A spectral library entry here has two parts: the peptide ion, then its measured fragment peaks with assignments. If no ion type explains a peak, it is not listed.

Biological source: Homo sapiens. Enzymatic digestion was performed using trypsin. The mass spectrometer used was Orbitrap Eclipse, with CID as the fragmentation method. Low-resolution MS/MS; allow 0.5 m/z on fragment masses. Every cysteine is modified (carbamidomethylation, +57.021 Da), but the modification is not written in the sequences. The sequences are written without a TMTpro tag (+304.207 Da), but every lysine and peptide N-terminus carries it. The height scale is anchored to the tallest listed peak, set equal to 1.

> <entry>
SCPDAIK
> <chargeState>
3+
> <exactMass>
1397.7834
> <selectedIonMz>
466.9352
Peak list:
282.8;0.070 = y2++
318.3;0.022 = y3++
382.6;0.121 = b4++
418.2;0.565 = b5++
424.1;0.024 = y5++
451.4;1.000 = y1+
452.3;0.202 = y1+ 13C
474.8;0.150 = b6++
552.2;0.108 = b2+
553.3;0.014 = b2+ 13C
564.4;0.161 = y2+
565.4;0.029 = y2+ 13C
764.3;0.036 = b4+
835.3;0.196 = b5+
836.3;0.046 = b5+ 13C
Est. probability: 95%

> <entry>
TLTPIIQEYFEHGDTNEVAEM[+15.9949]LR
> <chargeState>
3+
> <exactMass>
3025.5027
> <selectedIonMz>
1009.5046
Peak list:
620.4;0.726 = b3+
694.5;0.823 = y12++
812.7;0.419 = b5-H2O+
830.6;0.867 = b5+
831.6;0.437 = b5+ 13C
889.3;0.896 = b12++
917.7;0.472 = b13++
943.7;0.777 = b6+
944.7;0.456 = b6+ 13C
966.0;0.461 = b14-H2O++
977.5;0.448 = y8+
1147.3;0.677 = b17++
1196.9;0.768 = b18++
1200.8;0.445 = b8+
1250.6;1.000 = y11+
1251.6;0.563 = y11+ 13C
1311.5;0.417 = y22++
1639.9;0.599 = b11+
Est. probability: 99%

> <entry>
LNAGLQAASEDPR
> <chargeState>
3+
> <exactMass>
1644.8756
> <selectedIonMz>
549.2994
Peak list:
272.1;0.298 = y2+
387.1;0.329 = y3+
437.3;0.103 = y8++
451.3;0.788 = b6++
486.9;1.000 = b7++
522.4;0.917 = b8++ or y10++
565.9;0.196 = b9++
603.3;0.408 = y5+
604.2;0.097 = y5+ 13C
621.3;0.209 = b10-H2O++
660.3;0.154 = b4+
674.2;0.359 = y6+
675.2;0.138 = y6+ 13C
688.0;0.227 = b11++
745.3;0.229 = y7+
746.3;0.084 = y7+ 13C
773.4;0.094 = b5+
Est. probability: 99%

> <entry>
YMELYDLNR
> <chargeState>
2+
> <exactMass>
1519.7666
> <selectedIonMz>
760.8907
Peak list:
402.2;0.562 = y3+
468.3;0.177 = b1+
599.3;0.089 = b2+
728.3;0.431 = b3+
752.1;0.246 = prec-H2O++
793.4;0.260 = y6+
841.5;0.248 = b4+
1004.5;0.166 = b5+
1053.5;0.244 = y8+
1054.5;0.097 = y8+ 13C
1119.5;1.000 = b6+
1120.5;0.241 = b6+ 13C
1346.6;0.087 = b8+
Est. probability: 99%

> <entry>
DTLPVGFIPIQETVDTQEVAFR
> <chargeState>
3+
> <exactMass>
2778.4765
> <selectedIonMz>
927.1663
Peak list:
322.2;0.100 = y2+
393.3;0.292 = y3+
517.8;0.212 = b7++
574.4;0.198 = b8++ or y10-H2O++
621.3;0.121 = y5+
634.4;0.319 = b3+
808.1;0.356 = b12++
817.1;0.632 = y14++
830.5;0.138 = b5+
849.7;0.120 = b13-H2O++
887.4;0.146 = b6+
899.3;0.688 = b14-H2O++
965.5;0.330 = y8+
966.4;0.197 = y8+ 13C
1016.2;0.168 = b16++ or y18-H2O++
1034.6;0.208 = b7+
1035.7;0.099 = b7+ 13C
1064.7;0.108 = y9+ or y19-H2O++
1144.9;0.301 = b18++
1147.7;1.000 = b8+
1148.7;0.465 = b8+ 13C
1165.5;0.107 = y10+
1194.3;0.639 = b19++
1229.9;0.293 = b20++
1303.4;0.259 = b21++
1632.8;0.165 = y14+
1633.8;0.119 = y14+ 13C
Est. probability: 99%